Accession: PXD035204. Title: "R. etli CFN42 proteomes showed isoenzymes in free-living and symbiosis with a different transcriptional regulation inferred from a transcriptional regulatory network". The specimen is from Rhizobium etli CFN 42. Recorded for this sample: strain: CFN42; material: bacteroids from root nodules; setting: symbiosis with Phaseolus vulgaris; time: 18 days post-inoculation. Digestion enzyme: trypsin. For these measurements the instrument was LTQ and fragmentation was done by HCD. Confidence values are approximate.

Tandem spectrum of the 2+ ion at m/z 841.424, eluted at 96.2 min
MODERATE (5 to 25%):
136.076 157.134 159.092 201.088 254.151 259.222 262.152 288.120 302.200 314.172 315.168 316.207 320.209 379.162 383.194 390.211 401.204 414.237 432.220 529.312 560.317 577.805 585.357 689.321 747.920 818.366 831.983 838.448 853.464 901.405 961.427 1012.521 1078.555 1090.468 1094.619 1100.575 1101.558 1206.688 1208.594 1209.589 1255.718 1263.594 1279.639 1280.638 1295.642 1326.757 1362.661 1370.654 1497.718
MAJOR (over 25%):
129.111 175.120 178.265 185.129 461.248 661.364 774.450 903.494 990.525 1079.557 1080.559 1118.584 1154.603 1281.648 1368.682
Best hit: IAESYQSELTVAQSR
How sure: 99%
Other contenders: n/a
Formula: C71H116N20O27
Monoisotopic mass: 1680.8319 Da
Matched intensity: 46%
Order taken from the database: I1-A2
Assigned peaks: immonium Y = 136.08; a2 = 157.13; y1 = 175.12; b2 = 185.13; int. AE = 201.09; y2 = 262.15; int. AES = 288.12; b3 = 314.17; int. SYQ = 379.16; b4-H2O = 383.19; y3 = 390.21; b4 = 401.20; y4 = 461.25; y5 = 560.32; y6 = 661.36; y7 = 774.45; y8 = 903.49; y9 = 990.53; y10-H2O = 1100.58; y10-NH3 = 1101.56; y10 = 1118.58; y11 = 1281.65; y12 = 1368.68; y13 = 1497.72